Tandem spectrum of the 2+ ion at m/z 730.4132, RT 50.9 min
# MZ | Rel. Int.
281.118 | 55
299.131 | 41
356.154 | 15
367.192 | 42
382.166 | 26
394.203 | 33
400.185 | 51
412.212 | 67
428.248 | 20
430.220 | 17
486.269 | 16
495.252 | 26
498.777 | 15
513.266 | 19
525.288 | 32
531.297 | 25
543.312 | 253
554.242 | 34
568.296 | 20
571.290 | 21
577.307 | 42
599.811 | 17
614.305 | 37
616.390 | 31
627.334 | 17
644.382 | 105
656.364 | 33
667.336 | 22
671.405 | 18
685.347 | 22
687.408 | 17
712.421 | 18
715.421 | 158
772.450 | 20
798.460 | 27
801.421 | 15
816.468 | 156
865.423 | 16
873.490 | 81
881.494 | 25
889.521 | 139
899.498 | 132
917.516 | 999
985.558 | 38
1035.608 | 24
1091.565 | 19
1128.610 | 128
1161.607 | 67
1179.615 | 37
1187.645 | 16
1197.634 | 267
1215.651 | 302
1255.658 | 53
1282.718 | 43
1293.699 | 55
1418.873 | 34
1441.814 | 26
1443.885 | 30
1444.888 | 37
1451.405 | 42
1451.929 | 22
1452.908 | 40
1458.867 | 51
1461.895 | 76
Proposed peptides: {"NLRFLATTPNSLL": "confident, 99%"}
Precursor error: -5.2 ppm; Share of listed intensity explained: 69%; Bond coverage: 7 of 12; From protein: Fibronectin (FN1, P02751); Location: 1999-2011; Measured neutral mass: 1458.812 Da
Identified fragments: 281.12 [int(PNS-H2O)], 299.13 [int(PNS)], 400.19 [int(TPNS)], 412.21 [int(PNSL)], 428.25 [y4-H2O], 498.78 [b9-H2O++], 531.30 [b4], 543.31 [y5], 599.81 [b11-NH3++], 616.39 [a5], 627.33 [y6-NH3], 644.38 [b5], 715.42 [b6], 798.46 [b7-H2O], 816.47 [b7], 889.52 [a8], 899.50 [b8-H2O], 917.52 [b8], 1128.61 [b10], 1187.65 [a11], 1197.63 [b11-H2O], 1215.65 [b11]

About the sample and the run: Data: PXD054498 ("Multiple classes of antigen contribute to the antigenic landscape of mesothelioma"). In terms of species, the sample is from Homo sapiens. Pleural effusion cells lysed; HLA class I complexes immunoprecipitated with W6/32 on Protein A resin, eluted with 10% acetic acid, filtered through a 5 kDa cutoff; Evosep One Whisper 20 SPD, timsTOF Pro 2 DDA with iRT peptides. No protease was used to prepare these peptides. MS instrument: Bruker Daltonics timsTOF series.